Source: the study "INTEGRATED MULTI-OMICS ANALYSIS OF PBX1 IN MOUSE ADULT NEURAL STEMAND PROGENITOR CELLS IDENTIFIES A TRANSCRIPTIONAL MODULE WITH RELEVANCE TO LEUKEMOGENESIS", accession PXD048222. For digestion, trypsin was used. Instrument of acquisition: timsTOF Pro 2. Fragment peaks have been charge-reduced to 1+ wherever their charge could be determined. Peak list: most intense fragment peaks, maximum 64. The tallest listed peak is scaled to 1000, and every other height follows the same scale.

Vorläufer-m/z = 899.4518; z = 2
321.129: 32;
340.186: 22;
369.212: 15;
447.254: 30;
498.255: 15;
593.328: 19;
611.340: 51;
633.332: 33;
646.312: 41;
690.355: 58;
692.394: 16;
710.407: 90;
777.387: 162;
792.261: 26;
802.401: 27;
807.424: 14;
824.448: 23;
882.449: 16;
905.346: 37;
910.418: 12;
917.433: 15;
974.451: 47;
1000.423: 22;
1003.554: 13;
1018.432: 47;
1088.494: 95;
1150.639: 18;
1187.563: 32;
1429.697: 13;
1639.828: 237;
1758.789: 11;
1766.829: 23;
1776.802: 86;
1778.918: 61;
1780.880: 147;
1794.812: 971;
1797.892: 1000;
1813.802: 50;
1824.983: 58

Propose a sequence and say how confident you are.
{"GTPLELVNGDGVDNEIR": "secure, 99%"}

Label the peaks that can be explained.
mz,ion
340.186,int. PLE
369.212,b4
498.255,b5
593.328,b6-H2O
611.340,b6
646.312,y5
692.394,b7-H2O
710.407,b7
802.401,y7
807.424,b8-NH3
824.448,b8
917.433,y8
974.451,y9
1088.494,y10
1187.563,y11
1429.697,y13
1639.828,y15
1797.892,p

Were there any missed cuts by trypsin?
Missed sites: 0.

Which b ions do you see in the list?
b4, b5, b6, b7 and b8.

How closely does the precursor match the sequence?
m/z (calc) = 899.4525; error = -0.8 ppm.